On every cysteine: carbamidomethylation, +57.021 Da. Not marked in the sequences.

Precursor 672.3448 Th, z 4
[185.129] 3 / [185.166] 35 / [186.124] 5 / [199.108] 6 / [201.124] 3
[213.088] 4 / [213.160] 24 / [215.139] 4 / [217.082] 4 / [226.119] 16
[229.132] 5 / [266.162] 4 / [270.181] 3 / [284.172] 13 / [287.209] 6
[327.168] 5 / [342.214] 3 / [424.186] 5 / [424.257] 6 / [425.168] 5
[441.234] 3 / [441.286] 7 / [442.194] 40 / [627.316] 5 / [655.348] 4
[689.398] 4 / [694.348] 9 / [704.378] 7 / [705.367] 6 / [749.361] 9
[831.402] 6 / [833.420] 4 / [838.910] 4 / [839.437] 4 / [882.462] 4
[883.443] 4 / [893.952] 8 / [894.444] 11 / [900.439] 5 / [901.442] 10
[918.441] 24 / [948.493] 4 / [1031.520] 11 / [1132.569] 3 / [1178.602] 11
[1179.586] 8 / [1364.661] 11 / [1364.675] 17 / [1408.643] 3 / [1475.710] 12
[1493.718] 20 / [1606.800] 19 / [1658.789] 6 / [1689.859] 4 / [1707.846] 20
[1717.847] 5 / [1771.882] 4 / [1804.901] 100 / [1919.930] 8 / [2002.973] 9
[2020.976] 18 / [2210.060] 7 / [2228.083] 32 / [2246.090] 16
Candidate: VLGK[+43.0058]PQTDPTLEWFLSHCHIHK
Confidence: high, 90%
Formula: C122H184N34O33S | Mass error: +0.6 ppm | Precursor neutral mass: 2685.350 Da | Order not fixed by the main ion series: V1-L2, P5-Q6, C18-I20, H21-K22
Assigned peaks:
- a2, 185.166
- internal PT, 199.108
- internal LS, 201.124
- internal DP, 213.088
- b2, 213.160
- internal TL, 215.139
- internal TD, 217.082
- internal PQ, 226.119
- internal GK[+43.0058], 229.132
- y2-H2O, 266.162
- b3, 270.181
- y2, 284.172
- internal PQT, 327.168
- internal LGK[+43.0058], 342.214
- b4-NH3, 424.257
- internal PTLE, 441.234
- b4, 441.286
- internal PQTD, 442.194
- internal PTLEW, 627.316
- y5, 694.348
- y18(3+), 749.361
- y6, 831.402
- b8, 882.462
- y14-H2O(2+), 893.952
- y14-NH3(2+), 894.444
- y7, 918.441
- y8, 1031.520
- y9, 1178.602
- y10, 1364.675
- y11-H2O, 1475.710
- y11, 1493.718
- y12, 1606.800
- y13, 1707.846
- y14, 1804.901
- y15, 1919.930
- y16-H2O, 2002.973
- y16, 2020.976
- y18-H2O, 2228.083
- y18, 2246.090

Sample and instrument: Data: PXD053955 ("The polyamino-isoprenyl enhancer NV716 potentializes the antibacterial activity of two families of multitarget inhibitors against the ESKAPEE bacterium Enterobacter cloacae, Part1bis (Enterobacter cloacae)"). Material from Enterobacter cloacae was analysed. The sample: strain: ATCC 23355; material: cell lysate; extract: streptavidin enrichment of click-labelled proteins. Digestion protease: trypsin. Measurements were performed with Q Exactive Plus as the instrument. Note that fragments of known charge are reported as if singly charged.